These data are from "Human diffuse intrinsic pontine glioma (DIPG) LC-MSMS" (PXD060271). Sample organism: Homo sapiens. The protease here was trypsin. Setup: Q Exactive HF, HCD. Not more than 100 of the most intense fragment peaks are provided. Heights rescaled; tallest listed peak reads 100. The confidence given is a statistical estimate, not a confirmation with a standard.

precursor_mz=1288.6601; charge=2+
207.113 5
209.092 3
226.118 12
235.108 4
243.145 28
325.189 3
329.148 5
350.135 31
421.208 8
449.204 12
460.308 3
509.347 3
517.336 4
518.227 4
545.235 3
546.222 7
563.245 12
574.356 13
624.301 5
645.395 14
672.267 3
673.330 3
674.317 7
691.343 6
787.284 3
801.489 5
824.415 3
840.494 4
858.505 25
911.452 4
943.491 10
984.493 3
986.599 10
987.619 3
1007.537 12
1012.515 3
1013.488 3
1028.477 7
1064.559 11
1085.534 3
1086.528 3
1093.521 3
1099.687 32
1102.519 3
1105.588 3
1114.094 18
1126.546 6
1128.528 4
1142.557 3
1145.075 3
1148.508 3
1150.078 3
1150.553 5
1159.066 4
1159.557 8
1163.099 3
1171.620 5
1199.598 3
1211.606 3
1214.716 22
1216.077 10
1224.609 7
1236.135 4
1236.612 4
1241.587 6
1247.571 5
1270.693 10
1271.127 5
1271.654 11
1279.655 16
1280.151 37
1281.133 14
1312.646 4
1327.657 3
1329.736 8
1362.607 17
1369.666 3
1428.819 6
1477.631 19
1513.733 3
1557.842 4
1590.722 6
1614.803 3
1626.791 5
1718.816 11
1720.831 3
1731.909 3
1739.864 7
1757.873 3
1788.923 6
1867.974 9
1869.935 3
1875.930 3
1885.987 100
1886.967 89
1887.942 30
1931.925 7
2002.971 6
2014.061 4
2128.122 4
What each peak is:
* 460.308 = y(4)
* 517.336 = y(5) +G
* 574.356 = y(6) +G
* 645.395 = y(7) +A
* 801.489 = y(9) +GV
* 858.505 = y(10) +G
* 986.599 = y(11) +K
* 1099.687 = y(12) +L
* 1214.716 = y(13) +D
* 1329.736 = y(14) +D
* 1428.819 = y(15) +V
* 1557.842 = y(16) +E
* 1731.909 = y(17) +C[+71.0371]
* 1788.923 = y(18) +G
* 1885.987 = y(19) +P
* 943.491 = y(19)^2
* 2014.061 = y(20) +K
* 1007.537 = y(20)^2
* 2128.122 = y(21) +N
* 1064.559 = y(21)^2
* 1114.094 = y(22)^2 +V
* 1171.620 = y(23)^2 +D
* 235.108 = b(2) +SF
* 350.135 = b(3) +D
* 449.204 = b(4) +V
* 563.245 = b(5) +N
* 691.343 = b(6) +K
* 1148.508 = b(10)
* 1247.571 = b(11) +V
* 1362.607 = b(12) +D
* 1477.631 = b(13) +D
* 1590.722 = b(14) +L
* 1718.816 = b(15) +K
* 1931.925 = b(18) +GGV
* 2002.971 = b(19) +A
* 1102.519 = b(22)^2 +GGS
* 1159.066 = b(23)^2 +I
* 840.494 = y(10)-H2O
* 1867.974 = y(19)-H2O
* 1105.588 = y(22)-NH3^2
* 1163.099 = y(23)-NH3^2
* 1236.135 = y(24)-H2O^2
* 1236.612 = y(24)-NH3^2
* 545.235 = b(5)-H2O
* 546.222 = b(5)-NH3
* 673.330 = b(6)-H2O
* 674.317 = b(6)-NH3
* 1093.521 = b(22)-H2O^2
* 1150.553 = b(23)-NH3^2
* 207.113 = a(2)
* 421.208 = a(4)
* 1279.655 = p-H2O^2
* 1280.151 = p-NH3^2
* 243.145 = int. NK
* 329.148 = int. DVN
* 672.267 = int. PGC[+71.0371]EVD
Suggested sequence: SFDVNKPGC[+71.0371]EVDDLKGGVAGGSILK, probability 0.99
Mods: propionamide on C9; Calculated monoisotopic mass: 2575.2952 Da; Bond coverage: 21 of 24; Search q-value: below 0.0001; Order not shown by the fragments: S1-F2, G17-V18, L24-K25